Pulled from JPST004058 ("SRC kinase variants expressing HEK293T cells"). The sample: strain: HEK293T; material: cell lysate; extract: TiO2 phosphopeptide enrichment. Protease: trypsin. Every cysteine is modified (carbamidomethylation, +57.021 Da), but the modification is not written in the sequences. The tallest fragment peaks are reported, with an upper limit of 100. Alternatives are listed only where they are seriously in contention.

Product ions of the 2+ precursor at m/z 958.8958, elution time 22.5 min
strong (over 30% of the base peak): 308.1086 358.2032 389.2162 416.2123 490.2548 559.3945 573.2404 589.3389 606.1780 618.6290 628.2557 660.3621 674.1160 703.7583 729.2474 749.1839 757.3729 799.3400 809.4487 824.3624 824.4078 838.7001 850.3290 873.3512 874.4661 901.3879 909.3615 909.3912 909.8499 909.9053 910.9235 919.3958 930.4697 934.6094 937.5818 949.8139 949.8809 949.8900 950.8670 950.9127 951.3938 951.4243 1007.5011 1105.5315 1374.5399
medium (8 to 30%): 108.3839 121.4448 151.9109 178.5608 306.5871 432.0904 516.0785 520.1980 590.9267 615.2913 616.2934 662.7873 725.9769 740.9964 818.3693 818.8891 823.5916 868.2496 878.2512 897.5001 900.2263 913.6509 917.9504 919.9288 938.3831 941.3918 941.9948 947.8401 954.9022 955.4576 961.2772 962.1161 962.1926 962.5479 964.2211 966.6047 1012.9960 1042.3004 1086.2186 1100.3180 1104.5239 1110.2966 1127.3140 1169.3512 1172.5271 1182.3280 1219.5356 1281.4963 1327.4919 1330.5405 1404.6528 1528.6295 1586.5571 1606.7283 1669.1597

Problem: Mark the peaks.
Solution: 389.2162 (y3), 490.2548 (y4), 589.3389 (y5), 660.3621 (y6), 874.4661 (y8), 1104.5239 (y10), 1219.5356 (y11), 416.2123 (b4), 909.9053 (prec-98^2+), 949.8900 (prec-18^2+)

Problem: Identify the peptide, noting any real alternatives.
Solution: TAKDS(ph)DDDDDVAVTVDR - very likely

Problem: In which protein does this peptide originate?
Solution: Syntaxin-1A (STX1A, Q16623), residues 10 to 26.

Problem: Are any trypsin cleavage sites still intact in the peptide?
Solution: 1 (after K3).